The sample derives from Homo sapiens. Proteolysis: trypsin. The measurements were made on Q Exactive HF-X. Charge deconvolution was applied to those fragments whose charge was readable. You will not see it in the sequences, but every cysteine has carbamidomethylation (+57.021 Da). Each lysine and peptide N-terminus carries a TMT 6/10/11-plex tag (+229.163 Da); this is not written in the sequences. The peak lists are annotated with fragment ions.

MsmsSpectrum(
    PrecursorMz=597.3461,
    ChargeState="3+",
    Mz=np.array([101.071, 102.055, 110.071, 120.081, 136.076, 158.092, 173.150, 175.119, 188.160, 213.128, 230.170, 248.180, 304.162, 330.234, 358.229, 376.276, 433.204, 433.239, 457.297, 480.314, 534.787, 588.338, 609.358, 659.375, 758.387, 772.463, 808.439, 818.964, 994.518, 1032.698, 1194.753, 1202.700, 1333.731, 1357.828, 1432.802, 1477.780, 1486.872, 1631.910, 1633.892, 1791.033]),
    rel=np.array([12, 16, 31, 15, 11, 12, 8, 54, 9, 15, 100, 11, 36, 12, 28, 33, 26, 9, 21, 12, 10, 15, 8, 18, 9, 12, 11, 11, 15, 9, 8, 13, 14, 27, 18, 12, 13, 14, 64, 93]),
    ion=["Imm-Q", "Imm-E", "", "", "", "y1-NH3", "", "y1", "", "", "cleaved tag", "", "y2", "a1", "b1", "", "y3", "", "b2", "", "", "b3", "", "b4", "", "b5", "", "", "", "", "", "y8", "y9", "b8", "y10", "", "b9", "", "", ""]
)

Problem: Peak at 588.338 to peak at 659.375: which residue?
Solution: They sit 71.037 apart, and that matches alanine (A) (residue mass 71.037).

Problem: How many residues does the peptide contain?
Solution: It contains 11 residues.

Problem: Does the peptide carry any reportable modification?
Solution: No modifications to list.

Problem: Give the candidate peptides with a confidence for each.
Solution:
  QVMALLKDEER (confidence 99%)

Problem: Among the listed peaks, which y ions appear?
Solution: y1, y2, y3, y8, y9 and y10.

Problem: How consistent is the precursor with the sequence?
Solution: Computed m/z 597.3464, giving -0.5 ppm error.